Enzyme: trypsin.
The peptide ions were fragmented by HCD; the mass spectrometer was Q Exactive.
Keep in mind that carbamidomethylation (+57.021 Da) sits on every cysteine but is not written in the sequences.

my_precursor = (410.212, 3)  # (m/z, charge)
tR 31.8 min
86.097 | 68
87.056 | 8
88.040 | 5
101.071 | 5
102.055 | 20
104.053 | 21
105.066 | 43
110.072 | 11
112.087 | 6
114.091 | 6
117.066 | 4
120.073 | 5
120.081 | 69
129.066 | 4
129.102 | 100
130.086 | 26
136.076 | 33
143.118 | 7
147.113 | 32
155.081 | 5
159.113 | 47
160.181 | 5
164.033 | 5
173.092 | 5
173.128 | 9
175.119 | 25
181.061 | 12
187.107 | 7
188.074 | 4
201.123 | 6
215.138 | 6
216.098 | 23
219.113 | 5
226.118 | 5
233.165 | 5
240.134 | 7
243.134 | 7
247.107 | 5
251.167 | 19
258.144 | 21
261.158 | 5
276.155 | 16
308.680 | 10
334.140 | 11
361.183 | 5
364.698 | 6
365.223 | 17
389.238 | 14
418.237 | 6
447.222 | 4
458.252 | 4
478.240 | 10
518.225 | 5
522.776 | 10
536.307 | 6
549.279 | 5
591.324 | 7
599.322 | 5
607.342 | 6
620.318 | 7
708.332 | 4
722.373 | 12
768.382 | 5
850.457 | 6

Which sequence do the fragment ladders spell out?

Taking the precursor at m/z 410.212 with its charge of 3+, we get a neutral mass of 1227.614 Da.

y ladder, read from the C-terminal end, beginning with water plus a proton (19.018):
y1 147.113: +128.095 = K
y2 276.155: +129.042 = E
y3 389.238: +113.083 = L/I
y4 536.307: +147.069 = F
y5 607.342: +71.035 = A
y6 722.373: +115.031 = D
How far from the last y ion to MH+? 506.25 = an unread stretch

Putting the steps together: <gap 506.25>DAFLEK. This is not a full sequence. Mass does not tell L from I, so L stands for either.

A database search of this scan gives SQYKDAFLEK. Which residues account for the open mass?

The gap of 506.25 is SQYK, calculated 506.249.
The peptide's calculated mass is 1227.614 Da.

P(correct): 99%
Matched peaks: 147.113 y1, 276.155 y2, 389.238 y3, 536.307 y4, 607.342 y5, 722.373 y6, 216.098 b2, 129.102 y1-H2O, 130.086 y1-NH3, 258.144 y2-H2O, 334.140 DAF internal, 447.222 DAFL internal, 86.097 imm. L/I, 88.040 imm. D, 101.071 imm. Q, 102.055 imm. E, 120.081 imm. F, 136.076 imm. Y